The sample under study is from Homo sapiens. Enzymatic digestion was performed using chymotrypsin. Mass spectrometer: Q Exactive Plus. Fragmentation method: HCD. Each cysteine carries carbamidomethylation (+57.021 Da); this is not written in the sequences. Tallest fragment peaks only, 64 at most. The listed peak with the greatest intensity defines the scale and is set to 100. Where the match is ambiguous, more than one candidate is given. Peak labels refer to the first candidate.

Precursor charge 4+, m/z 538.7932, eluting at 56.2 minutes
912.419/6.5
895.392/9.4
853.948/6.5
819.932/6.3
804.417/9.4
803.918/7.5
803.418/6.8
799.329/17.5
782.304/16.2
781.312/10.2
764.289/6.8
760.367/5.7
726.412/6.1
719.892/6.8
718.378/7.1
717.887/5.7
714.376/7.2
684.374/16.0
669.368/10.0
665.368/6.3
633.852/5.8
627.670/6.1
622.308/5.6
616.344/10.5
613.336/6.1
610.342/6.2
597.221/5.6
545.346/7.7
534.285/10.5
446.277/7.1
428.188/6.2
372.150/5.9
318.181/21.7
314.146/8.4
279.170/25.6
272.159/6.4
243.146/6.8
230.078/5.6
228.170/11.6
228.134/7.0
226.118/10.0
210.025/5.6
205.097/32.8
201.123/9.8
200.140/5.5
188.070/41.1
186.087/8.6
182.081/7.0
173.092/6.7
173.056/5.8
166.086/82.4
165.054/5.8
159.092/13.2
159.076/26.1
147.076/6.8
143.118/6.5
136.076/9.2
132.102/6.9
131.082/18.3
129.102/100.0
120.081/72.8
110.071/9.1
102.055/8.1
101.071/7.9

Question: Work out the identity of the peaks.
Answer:
Imm-Q	101.07
Imm-E	102.06
Imm-H	110.07
a_2	131.08
b_2	159.08
Imm-W	159.09
y_1	205.10
b_3	272.16
y_2	318.18
y_3	446.28
y_9²⁺	534.29
y_4	545.35
y_17³⁺	627.67
y_11²⁺	633.85
y_18³⁺	665.37
y_12²⁺	669.37
y_19³⁺	684.37
b_7	714.38
y_13²⁺	719.89
b_16²⁺	804.42
y_15²⁺	819.93
b_17²⁺	853.95

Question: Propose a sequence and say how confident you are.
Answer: TGLNKAETAAKHGEAQVKIW
Conf.: 99%

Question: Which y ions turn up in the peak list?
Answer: y1, y2, y3, y4, y9, y11, y12, y13, y15, y17, y18 and y19.

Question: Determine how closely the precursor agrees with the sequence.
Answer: theoretical_mz=538.7932; error=0.0 ppm.